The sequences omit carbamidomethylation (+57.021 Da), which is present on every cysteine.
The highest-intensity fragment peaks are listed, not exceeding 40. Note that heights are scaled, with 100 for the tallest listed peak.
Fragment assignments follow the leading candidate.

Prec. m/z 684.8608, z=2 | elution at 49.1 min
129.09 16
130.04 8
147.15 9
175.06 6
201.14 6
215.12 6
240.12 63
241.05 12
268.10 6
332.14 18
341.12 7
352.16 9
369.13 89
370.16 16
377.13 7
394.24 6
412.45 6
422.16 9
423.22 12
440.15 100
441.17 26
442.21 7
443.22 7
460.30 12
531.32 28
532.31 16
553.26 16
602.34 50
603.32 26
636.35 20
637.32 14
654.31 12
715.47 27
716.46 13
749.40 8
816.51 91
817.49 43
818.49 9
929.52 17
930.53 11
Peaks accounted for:
m/z 147.15: y1
m/z 332.14: y3
m/z 460.30: y4
m/z 531.32: y5
m/z 602.34: y6
m/z 715.47: y7
m/z 816.51: y8
m/z 929.52: y9
m/z 240.12: b2
m/z 369.13: b3
m/z 440.15: b4
m/z 553.26: b5
m/z 654.31: b6
m/z 129.09: y1-18
m/z 352.16: b3-17
m/z 422.16: b4-18
m/z 423.22: b4-17
m/z 636.35: b6-18
m/z 749.40: b7-18
m/z 341.12: a3
m/z 370.16: b3 M+1
m/z 441.17: b4 M+1
m/z 603.32: y6 M+1
m/z 716.46: y7 M+1
m/z 817.49: y8 M+1
m/z 930.53: y9 M+1
Likeliest peptide: [Gln->pyro-Glu]-QQEAITIAAQGQK
Probability: 99%
Competing matches: none found
Error: +1.9 ppm
Matched intensity: 87%
Observed mass: 1367.707 Da

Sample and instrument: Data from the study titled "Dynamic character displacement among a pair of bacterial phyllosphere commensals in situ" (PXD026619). The study covers Rhizobium sp. Leaf68 and Sphingomonas sp. Leaf257. Cell pellets lysed in urea with sonication, reduced, alkylated, trypsin digested, C18 desalted; analysed by nanoUPLC on Orbitrap Fusion Tribrid, 3% ACN/0.1% FA resolubilization. Proteins were proteolysed with trypsin. Recorded with HCD fragmentation (instrument: Orbitrap Fusion). Fragment tolerance: 0.5 m/z.